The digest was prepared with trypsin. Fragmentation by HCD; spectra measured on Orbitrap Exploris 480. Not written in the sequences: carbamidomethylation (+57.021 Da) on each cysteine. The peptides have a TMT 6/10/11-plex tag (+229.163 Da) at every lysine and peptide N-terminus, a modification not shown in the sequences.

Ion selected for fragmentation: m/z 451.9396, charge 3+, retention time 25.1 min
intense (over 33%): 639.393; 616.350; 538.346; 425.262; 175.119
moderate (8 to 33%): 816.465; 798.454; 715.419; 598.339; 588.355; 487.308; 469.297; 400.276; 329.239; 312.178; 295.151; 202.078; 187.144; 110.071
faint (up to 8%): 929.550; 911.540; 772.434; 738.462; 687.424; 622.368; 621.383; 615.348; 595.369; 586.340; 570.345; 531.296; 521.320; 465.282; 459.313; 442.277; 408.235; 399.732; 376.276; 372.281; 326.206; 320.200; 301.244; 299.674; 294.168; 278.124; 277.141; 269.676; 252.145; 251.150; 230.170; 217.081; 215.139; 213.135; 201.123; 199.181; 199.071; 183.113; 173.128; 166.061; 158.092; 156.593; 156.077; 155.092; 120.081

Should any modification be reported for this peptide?
Negative.

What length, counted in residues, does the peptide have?
10 residues.

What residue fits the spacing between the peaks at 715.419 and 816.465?
Here the gap is 101.046, a match for threonine (T) with its residue mass of 101.048.

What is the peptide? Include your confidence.
VASEVTLIHR
Match probability: 99%
Competing matches: none found

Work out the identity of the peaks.
616.350 b(4) | 639.393 y(5) | 425.262 y(3) | 538.346 y(4) | 175.119 y(1) | 487.308 b(3) | 312.178 y(2) | 588.355 a(4) | 715.419 b(5) | 400.276 b(2) | 469.297 b(3)-H2O | 110.071 imm(H) | 295.151 y(2)-NH3 | 187.144 int. TL-CO | 816.465 b(6) | 329.239 b(1) | 798.454 b(6)-H2O | 598.339 b(4)-H2O | 738.462 y(6) | 230.170 cleaved tag | 408.235 y(3)-NH3 | 687.424 a(5) | 251.150 int. IH | 269.676 y(4) 2+ | 622.368 y(5)-NH3 | 215.139 int. TL | 213.135 y(3) 2+ | 301.244 a(1) | 459.313 a(3) | 320.200 y(5) 2+ | 158.092 y(1)-NH3 | 183.113 int. VT-H2O | 199.071 int. SE-H2O | 621.383 y(5)-H2O | 521.320 y(4)-NH3 | 294.168 y(2)-H2O | 201.123 int. VT | 156.593 y(2) 2+ | 465.282 int. TLIH | 372.281 a(2) | 217.081 int. SE | 173.128 int. VT-CO | 911.540 b(7)-H2O | 929.550 b(7)

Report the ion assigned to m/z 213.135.
The ion y(3) 2+ accounts for m/z 213.135: the last 3 residues (IHR), charge 2+.

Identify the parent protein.
Ferredoxin--NADP reductase (EG352_20105, A0A5R9PRS5, Chryseobacterium indologenes), residues 173 to 182 (other genes whose proteins hold it: 5).